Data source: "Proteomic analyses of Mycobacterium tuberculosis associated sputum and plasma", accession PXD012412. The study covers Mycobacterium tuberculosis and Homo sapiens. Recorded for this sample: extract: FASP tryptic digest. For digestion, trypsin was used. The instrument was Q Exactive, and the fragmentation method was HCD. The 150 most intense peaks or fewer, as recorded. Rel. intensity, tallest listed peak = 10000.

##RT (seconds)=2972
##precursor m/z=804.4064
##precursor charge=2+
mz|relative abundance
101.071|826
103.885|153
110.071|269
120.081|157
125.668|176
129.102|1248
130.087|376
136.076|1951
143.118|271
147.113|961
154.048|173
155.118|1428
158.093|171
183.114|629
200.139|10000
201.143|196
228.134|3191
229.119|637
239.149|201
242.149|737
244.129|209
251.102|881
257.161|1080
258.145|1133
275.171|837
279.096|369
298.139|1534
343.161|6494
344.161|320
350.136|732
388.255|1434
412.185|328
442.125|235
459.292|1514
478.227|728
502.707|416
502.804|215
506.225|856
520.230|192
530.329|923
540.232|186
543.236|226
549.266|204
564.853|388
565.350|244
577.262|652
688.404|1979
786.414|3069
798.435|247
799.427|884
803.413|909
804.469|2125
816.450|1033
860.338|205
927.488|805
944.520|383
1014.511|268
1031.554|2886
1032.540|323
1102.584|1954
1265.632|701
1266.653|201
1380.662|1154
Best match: [+57.0215]-GLDYASQQGTAALQK (prob. 70%)
Measured neutral mass: 1606.798 Da
Peaks accounted for: 147.113 y1 +K, 275.171 y2 +Q, 388.255 y3 +L, 459.292 y4 +A, 530.329 y5 +A, 688.404 y7 +GT, 816.450 y8 +Q, 944.520 y9 +Q, 1031.554 y10 +S, 1102.584 y11 +A, 1380.662 y13 +DY, 228.134 b2 +[+57.0215]-GL, 343.161 b3 +D, 506.225 b4 +Y, 577.262 b5 +A, 129.102 y1-H2O, 130.087 y1-NH3, 257.161 y2-H2O, 258.145 y2-NH3, 799.427 y8-NH3, 927.488 y9-NH3, 1014.511 y10-NH3, 200.139 a2, 478.227 a4, 549.266 a5, 229.119 internal-LD, 242.149 internal-LQ, 244.129 internal-TAA, 251.102 internal-DY-CO, 279.096 internal-DY, 350.136 internal-DYA, 101.071 Imm-Q, 136.076 Imm-Y, 201.143 a2 M+1, 344.161 b3 M+1